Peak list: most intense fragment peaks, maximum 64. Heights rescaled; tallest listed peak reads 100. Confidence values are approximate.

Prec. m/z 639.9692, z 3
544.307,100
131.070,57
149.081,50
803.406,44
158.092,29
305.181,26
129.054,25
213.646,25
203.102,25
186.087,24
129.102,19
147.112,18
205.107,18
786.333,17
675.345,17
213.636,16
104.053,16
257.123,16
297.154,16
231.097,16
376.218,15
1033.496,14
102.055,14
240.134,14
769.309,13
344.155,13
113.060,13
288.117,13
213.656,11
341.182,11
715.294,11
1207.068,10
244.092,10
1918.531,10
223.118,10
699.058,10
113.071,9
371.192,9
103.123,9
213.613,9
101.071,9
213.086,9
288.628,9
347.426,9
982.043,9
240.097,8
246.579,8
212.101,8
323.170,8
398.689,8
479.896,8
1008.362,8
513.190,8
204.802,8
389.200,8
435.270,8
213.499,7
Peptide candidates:
#1 NAASQQDAVTEGAMPAATGK [near certain]
Modifications: none | Formula: C77H128N24O31S | Calculated mass: 1916.8898 Da | Error: -2.1 ppm | Bonds covered: 12 of 19 | Measured neutral mass: 1916.886 Da | Residues whose order the peaks leave open: N1-A2, Q5-D7, T10-E11, G12-A13, P15-A16, T18-G19
Peaks accounted for:
544.307 → y6
803.406 → y9
158.092 → a2
305.181 → y3
203.102 → int. TE-CO
186.087 → b2
129.102 → y1-H2O
147.112 → y1
786.333 → b8
675.345 → y7
104.053 → immonium M
257.123 → b3
231.097 → int. TE
376.218 → y4
1033.496 → y11
102.055 → immonium E
240.134 → int. PAA
769.309 → b8-NH3
344.155 → b4
288.117 → int. TEG
341.182 → int. PAAT
715.294 → b7
244.092 → int. QD
101.071 → immonium Q
213.086 → int. TE-H2O
240.097 → b3-NH3

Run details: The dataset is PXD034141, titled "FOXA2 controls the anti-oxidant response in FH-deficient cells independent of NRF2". The sample was sourced from Mus musculus. Sample conditions: strain: Fh1-/- clone 1 cell line; material: cells; genotype: Fh1 knockout; time: 48 hours culture; extract: RIME immunoprecipitation, on-bead tryptic digest. For digestion, trypsin was used. MS2 spectra: HCD, acquired on Q Exactive HF.